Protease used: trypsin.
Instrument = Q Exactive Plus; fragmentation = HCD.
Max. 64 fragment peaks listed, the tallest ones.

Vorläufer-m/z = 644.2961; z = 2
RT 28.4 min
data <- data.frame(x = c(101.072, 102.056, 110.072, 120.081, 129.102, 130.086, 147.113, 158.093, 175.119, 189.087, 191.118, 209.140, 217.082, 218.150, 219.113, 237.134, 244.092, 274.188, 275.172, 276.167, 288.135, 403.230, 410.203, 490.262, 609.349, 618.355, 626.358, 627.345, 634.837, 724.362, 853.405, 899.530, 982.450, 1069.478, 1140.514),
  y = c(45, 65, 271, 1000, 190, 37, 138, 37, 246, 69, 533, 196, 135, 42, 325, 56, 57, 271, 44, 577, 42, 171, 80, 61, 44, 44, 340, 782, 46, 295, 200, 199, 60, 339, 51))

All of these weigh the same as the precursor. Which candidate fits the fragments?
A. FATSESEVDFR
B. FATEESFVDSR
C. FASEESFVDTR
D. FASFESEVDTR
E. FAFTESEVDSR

Answer C: FASEESFVDTR. Matches (b and y ions) = 4 for A, 4 for B, 9 for C, 7 for D and 4 for E.

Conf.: very strong, 99%
Annotated peaks:
- y1+, 175.119
- y2+, 276.167
- y4+, 490.262
- y6+, 724.362
- y7+, 853.405
- y8+, 982.450
- y9+, 1069.478
- y10+, 1140.514
- b2+, 219.113
- y1-NH3+, 158.093
- b3-H2O+, 288.135
- a2+, 191.118
- internal-SE-CO, 189.087
- internal-SE, 217.082
- Imm-E, 102.056
- Imm-F, 120.081